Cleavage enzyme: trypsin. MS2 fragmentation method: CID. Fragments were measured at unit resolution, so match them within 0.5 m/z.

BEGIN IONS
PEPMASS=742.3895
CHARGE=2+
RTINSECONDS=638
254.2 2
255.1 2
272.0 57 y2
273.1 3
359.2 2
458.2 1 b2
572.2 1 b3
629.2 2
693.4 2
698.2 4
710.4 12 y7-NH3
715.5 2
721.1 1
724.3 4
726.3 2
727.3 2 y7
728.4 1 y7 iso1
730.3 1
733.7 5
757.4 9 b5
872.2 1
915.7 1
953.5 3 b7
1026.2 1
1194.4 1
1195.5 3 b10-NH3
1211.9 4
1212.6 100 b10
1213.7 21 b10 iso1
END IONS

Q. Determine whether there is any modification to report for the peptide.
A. Yes, the peptide is modified: a TMT 6/10/11-plex tag on the N-terminus.

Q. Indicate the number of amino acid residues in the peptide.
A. It has 12 residues.

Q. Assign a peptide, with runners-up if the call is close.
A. [+229.1629]-EVNGQPVGSDPR
Match confidence: 0.99

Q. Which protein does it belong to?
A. MAGUK p55 subfamily member 2 (MPP2, Q14168), residues 211 to 222.